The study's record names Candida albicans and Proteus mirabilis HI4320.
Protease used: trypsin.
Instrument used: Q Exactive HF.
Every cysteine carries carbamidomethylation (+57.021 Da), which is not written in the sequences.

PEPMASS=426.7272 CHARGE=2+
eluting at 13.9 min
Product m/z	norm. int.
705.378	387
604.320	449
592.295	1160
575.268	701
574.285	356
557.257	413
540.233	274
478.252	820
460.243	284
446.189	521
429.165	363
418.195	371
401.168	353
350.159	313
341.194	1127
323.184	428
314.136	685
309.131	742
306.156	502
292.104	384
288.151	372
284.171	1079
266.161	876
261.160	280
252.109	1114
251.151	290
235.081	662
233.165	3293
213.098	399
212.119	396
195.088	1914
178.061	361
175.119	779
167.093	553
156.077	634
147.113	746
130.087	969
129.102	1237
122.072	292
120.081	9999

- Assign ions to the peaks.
  147.113 is y1, 284.171 is y2, 341.194 is y3, 478.252 is y4, 592.295 is y5, 705.378 is y6, 261.160 is b2, 129.102 is y1-H2O, 130.087 is y1-NH3, 266.161 is y2-H2O, 323.184 is y3-H2O, 460.243 is y4-H2O, 575.268 is y5-NH3, 233.165 is a2, 167.093 is internal-HG-CO, 195.088 is internal-HG, 252.109 is internal-NH, 309.131 is internal-NHG, 446.189 is internal-NHGH, 120.081 is Imm-F

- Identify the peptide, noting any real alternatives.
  {"FINHGHK": "confident"}

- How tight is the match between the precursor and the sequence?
  Theory gives m/z 426.7274; the error is then -0.4 ppm.

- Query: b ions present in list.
  b2.

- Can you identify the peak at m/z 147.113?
  Identity of m/z 147.113: y1 - the last residue (K), charge 1+.